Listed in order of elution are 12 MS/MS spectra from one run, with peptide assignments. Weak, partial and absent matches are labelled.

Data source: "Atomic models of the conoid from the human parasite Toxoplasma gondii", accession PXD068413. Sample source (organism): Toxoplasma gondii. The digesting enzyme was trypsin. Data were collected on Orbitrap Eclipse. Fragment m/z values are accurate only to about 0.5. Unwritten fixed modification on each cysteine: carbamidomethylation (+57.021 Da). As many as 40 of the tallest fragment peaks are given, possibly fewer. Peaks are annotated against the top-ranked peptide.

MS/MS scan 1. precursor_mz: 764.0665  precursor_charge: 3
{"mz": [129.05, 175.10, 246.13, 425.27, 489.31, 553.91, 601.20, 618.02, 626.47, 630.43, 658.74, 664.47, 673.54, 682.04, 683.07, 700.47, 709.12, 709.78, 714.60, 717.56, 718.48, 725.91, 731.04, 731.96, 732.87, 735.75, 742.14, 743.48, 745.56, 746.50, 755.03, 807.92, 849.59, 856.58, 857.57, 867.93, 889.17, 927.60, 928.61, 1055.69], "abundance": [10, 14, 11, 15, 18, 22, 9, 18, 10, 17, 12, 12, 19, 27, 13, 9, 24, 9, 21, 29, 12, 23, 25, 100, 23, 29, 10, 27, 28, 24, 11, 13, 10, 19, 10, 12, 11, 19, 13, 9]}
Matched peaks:
175.10: y1
246.13: y2
630.43: y5
743.48: y6
856.58: y7
927.60: y8
1055.69: y9
849.59: b7
425.27: b7 2+
489.31: b8 2+
553.91: b9 2+
618.02: b10 2+
682.04: b11 2+
717.56: b12 2+
857.57: y7 13C
928.61: y8 13C
Proposed sequence: LRDHQQAQEQQALLQQQAR picked at isotope +1
Posterior probability: 0.99
Intensity explained: 37%
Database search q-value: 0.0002
Protein's organism: Toxoplasma gondii
Observed mass: 2289.178 Da (M+1 peak)
Stretches of unproven order: L1-A7

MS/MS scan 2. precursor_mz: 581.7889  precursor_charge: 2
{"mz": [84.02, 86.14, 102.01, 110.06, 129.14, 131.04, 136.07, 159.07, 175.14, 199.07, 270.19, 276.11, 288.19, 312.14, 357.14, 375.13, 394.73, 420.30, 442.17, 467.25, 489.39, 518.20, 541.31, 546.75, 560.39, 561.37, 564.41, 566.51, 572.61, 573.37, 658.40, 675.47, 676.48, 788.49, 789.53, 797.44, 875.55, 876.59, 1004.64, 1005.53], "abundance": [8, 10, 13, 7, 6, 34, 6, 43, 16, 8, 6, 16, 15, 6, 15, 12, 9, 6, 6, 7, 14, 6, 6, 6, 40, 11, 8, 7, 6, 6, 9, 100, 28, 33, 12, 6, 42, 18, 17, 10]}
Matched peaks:
175.14: y1
276.11: y2
489.39: y4
560.39: y5
675.47: y6
788.49: y7
394.73: y7 2+
875.55: y8
1004.64: y9
159.07: b2
288.19: b3
375.13: b4
658.40: y6-NH3
270.19: b3-H2O
357.14: b4-H2O
131.04: a2
86.14: imm. L/I
561.37: y5 13C
676.48: y6 13C
789.53: y7 13C
876.59: y8 13C
1005.53: y9 13C
Proposed sequence: SAESLN(deam)ANVTR
Posterior probability: 0.95
Intensity explained: 81%
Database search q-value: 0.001
Protein's organism: Toxoplasma gondii
Observed mass: 1161.563 Da
Stretches of unproven order: S1-A2, N8-V9

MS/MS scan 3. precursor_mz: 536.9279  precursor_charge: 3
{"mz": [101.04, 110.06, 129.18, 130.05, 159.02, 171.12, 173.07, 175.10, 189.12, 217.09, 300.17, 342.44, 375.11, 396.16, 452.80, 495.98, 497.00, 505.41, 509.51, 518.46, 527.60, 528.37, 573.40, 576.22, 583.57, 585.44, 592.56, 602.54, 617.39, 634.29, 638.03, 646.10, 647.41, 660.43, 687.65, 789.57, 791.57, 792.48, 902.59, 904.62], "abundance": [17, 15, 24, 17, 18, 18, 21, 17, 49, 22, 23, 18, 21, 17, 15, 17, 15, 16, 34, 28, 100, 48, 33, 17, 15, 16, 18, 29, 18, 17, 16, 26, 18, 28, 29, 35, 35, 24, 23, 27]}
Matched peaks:
175.10: y1
791.57: y6
509.51: y8 2+
602.54: y10 2+
646.10: y11 2+
217.09: b2
585.44: b11 2+
300.17: b3-H2O
189.12: a2
452.80: y7 2+ or b9 2+
573.40: b6-H2O or y9 2+
904.62: y7 or b9
110.06: imm. H
Proposed sequence: SETSGELLSQHYTR picked at isotope +1
Posterior probability: 0.99
Intensity explained: 34%
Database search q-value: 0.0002
Protein's organism: Toxoplasma gondii
Observed mass: 1607.762 Da (M+1 peak)
Stretches of unproven order: S1-E2, G5-E6, S9-H11, Y12-T13

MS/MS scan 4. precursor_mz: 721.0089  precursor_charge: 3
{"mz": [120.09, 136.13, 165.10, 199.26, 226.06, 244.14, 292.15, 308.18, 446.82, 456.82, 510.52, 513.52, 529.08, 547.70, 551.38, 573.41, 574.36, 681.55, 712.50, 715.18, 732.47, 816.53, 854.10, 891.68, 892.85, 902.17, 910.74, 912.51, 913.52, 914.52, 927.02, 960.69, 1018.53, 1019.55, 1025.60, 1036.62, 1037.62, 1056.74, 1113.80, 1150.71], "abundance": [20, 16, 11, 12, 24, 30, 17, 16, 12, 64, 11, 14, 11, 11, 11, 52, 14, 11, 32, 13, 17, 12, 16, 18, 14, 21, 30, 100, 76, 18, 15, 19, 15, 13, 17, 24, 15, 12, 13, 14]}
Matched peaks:
912.51: y9
456.82: y9 2+
1025.60: y10
513.52: y10 2+
891.68: y19 2+
927.02: y20 2+
308.18: b2
1036.62: b11
854.10: y18-H2O 2+
1018.53: b11-H2O
816.53: b17-H2O 2+
120.09: imm. F
1037.62: b11 13C
Proposed sequence: FCAGQSGLAGSVLPGCSAHAGR picked at isotope +1
Posterior probability: 0.90
Intensity explained: 39%
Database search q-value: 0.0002
Protein's organism: Toxoplasma gondii
Observed mass: 2160.005 Da (M+1 peak)
Stretches of unproven order: F1-C2, G4-S11, P14-R22

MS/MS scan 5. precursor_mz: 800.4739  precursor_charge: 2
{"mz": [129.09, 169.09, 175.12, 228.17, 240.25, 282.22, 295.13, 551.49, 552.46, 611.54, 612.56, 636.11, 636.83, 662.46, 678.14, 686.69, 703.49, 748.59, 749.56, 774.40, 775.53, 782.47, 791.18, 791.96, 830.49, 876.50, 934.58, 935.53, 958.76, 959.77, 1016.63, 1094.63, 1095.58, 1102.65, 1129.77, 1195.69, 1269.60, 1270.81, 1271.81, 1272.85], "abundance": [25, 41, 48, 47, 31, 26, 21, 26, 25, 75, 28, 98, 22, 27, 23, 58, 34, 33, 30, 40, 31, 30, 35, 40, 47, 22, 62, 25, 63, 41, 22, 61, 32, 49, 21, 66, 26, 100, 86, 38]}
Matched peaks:
175.12: y1
611.54: y5
748.59: y6
958.76: y8
1270.81: y11
636.11: y11 2+
686.69: y12 2+
228.17: b2
791.18: parent-H2O 2+
612.56: y5 13C
959.77: y8 13C
1271.81: y11 13C
Proposed sequence: VQTPTNPLHPLLIR picked at isotope +1
Posterior probability: 0.90
Intensity explained: 43%
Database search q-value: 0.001
Protein's organism: Toxoplasma gondii
Observed mass: 1598.933 Da (M+1 peak)
Stretches of unproven order: V1-Q2, P4-N6, P7-L8, P10-I13

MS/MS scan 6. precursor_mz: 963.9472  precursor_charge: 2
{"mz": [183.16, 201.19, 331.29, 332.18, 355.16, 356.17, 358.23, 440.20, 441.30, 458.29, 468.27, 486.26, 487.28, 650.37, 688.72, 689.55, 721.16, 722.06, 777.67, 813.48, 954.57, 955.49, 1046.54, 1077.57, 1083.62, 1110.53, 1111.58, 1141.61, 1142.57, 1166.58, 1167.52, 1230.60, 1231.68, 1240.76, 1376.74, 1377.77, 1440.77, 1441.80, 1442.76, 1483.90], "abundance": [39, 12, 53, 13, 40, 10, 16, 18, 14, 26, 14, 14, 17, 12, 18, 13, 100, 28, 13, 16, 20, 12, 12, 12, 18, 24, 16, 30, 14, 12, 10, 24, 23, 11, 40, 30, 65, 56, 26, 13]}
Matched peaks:
650.37: y6
813.48: y7
1141.61: y10
1240.76: y11
1483.90: y14
201.19: a2
1142.57: y10 13C
Proposed sequence: DISQN(deam)GAVSQLYAEM(ox)AGR
Posterior probability: 0.60
Observed mass: 1925.880 Da

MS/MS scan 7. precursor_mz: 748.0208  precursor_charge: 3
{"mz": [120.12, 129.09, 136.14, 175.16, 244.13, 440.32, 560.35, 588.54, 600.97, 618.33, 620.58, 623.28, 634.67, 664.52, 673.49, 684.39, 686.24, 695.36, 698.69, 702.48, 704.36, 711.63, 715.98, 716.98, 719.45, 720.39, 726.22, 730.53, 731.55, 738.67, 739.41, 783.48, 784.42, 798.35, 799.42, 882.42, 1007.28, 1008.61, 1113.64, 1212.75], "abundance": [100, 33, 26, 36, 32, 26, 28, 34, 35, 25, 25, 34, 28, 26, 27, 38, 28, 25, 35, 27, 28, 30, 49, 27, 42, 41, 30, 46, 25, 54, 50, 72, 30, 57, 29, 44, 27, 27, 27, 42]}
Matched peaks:
623.28: y5
783.48: y6
882.42: y7
440.32: b4
684.39: b6
798.35: b7
1212.75: b11
129.09: y1-H2O
1008.61: b9-H2O
120.12: imm. F
784.42: y6 13C
799.42: b7 13C
Proposed sequence: KIVVDENIDDAFVCEM(ox)AEK picked at isotope +1
Posterior probability: 0.90
Intensity explained: 37%
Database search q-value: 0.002
Protein's organism: Toxoplasma gondii
Observed mass: 2241.041 Da (M+1 peak)
Stretches of unproven order: K1-V4, D5-E6, I8-A11, E15-K19

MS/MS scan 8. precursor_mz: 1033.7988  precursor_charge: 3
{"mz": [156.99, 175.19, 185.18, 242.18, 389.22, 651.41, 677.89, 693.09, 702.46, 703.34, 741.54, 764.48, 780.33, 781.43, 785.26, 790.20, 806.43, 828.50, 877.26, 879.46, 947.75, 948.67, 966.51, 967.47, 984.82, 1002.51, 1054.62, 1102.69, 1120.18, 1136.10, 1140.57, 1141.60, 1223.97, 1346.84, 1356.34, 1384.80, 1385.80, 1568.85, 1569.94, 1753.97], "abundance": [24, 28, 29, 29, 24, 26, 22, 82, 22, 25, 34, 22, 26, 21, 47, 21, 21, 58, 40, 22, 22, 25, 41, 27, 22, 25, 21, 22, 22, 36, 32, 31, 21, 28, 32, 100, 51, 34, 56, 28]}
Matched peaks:
175.19: y1
651.41: y5
780.33: y6
879.46: y7
966.51: y8
1140.57: y10
1384.80: y12
693.09: y12 2+
1568.85: y14
785.26: y14 2+
877.26: y16 2+
1136.10: y21 2+
242.18: b2
389.22: b3
741.54: b7
828.50: b8 or y15 2+
1346.84: y26-H2O 2+ or b13
967.47: y8 13C
1385.80: y12 13C
Proposed sequence: LQM(ox)PPSASPSSSCPSPSPFSSSVEEFAER picked at isotope +1
Posterior probability: 0.90
Intensity explained: 59%
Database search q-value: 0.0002
Protein's organism: Toxoplasma gondii
Observed mass: 3098.375 Da (M+1 peak)
Stretches of unproven order: L1-Q2, P4-A7, P9-C13, P14-S15, P16-S17, P18-F19, E25-E28

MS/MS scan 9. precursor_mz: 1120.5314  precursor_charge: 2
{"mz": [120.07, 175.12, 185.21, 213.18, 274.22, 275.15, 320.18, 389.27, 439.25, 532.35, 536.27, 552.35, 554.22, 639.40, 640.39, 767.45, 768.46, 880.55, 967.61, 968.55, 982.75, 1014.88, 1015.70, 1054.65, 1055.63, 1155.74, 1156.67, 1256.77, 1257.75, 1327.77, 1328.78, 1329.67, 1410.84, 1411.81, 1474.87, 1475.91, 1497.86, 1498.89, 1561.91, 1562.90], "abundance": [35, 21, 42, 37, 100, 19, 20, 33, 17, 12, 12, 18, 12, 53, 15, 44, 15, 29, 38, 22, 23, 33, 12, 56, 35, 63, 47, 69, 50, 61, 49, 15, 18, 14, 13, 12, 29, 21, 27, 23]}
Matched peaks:
175.12: y1
274.22: y2
389.27: y3
552.35: y4
639.40: y5
767.45: y6
880.55: y7
967.61: y8
1054.65: y9
1155.74: y10
1256.77: y11
1327.77: y12
1474.87: y13
1561.91: y14
1014.88: y18 2+
213.18: b2
532.35: b5
185.21: a2
120.07: imm. F
640.39: y5 13C
768.46: y6 13C
968.55: y8 13C
1055.63: y9 13C
1156.67: y10 13C
1257.75: y11 13C
1328.78: y12 13C
1475.91: y13 13C
1562.90: y14 13C
Proposed sequence: LVFN(deam)GFSM(ox)ATTSSLQSYDVR
Posterior probability: 0.99
Intensity explained: 83%
Protein's organism: Toxoplasma gondii
Observed mass: 2239.048 Da
Stretches of unproven order: L1-V2, F3-G5

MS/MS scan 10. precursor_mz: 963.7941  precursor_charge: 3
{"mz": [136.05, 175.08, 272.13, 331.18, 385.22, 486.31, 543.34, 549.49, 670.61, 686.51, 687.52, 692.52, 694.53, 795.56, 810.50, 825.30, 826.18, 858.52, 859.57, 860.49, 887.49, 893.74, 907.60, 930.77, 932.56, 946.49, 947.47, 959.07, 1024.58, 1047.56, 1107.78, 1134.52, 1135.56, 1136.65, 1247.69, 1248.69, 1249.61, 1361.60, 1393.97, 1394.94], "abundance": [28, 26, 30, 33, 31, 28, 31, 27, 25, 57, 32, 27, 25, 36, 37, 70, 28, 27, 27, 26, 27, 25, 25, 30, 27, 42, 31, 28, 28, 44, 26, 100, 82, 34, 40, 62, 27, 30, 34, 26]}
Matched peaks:
175.08: y1
887.49: y7
1047.56: y8
1134.52: y9
1247.69: y10
486.31: b5
549.49: b12 2+
686.51: b7 or y5
136.05: imm. Y
1135.56: y9 13C
Proposed sequence: LTEAALSPTAAACEAALLSCNSFNSYR picked at isotope +1
Posterior probability: 0.90
Intensity explained: 32%
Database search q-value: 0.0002
Protein's organism: Toxoplasma gondii
Observed mass: 2888.360 Da (M+1 peak)
Stretches of unproven order: L1-A5, L6-A12, C13-L17, N21-Y26

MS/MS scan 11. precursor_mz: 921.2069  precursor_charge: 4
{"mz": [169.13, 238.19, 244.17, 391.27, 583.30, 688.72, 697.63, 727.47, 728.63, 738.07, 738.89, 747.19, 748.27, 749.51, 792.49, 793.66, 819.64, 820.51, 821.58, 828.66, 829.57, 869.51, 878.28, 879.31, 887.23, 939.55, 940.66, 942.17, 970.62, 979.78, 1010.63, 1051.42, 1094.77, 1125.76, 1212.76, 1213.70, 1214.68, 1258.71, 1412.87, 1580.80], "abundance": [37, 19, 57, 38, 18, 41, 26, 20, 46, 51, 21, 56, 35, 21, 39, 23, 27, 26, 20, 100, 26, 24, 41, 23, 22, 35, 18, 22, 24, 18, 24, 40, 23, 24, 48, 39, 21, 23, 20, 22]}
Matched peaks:
244.17: y2
391.27: y3
792.49: y7
939.55: y8
1010.63: y9
1212.76: y11
1412.87: y13
1580.80: y15
1094.77: y20 2+
697.63: b13 2+
747.19: b14 2+
828.66: b15 2+
878.28: b16 2+
942.17: b17 2+
169.13: b2-H2O
819.64: b15-H2O 2+
970.62: b18 2+ or y27 3+
1125.76: y10 or b21-H2O 2+
793.66: y7 13C
940.66: y8 13C
1213.70: y11 13C
Proposed sequence: EGVKEIDHVALDSVYVQGCPASLSDAFSNSLFPK picked at isotope +2
Posterior probability: 0.90
Intensity explained: 59%
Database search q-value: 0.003
Protein's organism: Toxoplasma gondii
Observed mass: 3680.798 Da (M+2 peak)
Stretches of unproven order: E1-S13, G18-C19, P20-A21, S22-L23, S24-D25, S28-L31, P33-K34

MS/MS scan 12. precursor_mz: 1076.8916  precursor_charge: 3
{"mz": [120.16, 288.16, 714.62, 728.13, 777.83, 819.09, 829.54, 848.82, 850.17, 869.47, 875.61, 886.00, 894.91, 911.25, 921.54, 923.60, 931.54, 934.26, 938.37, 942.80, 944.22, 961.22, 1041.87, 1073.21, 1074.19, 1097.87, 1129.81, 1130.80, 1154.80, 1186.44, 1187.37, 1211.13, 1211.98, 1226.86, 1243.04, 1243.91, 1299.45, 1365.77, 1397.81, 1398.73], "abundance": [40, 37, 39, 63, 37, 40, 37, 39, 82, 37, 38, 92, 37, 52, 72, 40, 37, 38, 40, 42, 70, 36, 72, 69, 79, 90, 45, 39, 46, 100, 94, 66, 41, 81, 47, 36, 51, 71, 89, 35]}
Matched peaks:
728.13: y14 2+
850.17: y16 2+
942.80: y18 2+
1073.21: y20 2+
1129.81: y21 2+
1186.44: y22 2+
1243.04: y23 2+
1299.45: y24 2+
288.16: b3
120.16: imm. F
Proposed sequence: GDDFPVLILLNM(ox)NAPFPASRPQVASEVSAR picked at isotope +1
Posterior probability: 0.85
Intensity explained: 26%
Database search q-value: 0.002
Protein's organism: Toxoplasma gondii
Observed mass: 3227.653 Da (M+1 peak)
Stretches of unproven order: G1-D3, F4-V6, N11-M12, N13-A14, P15-F16, P17-R30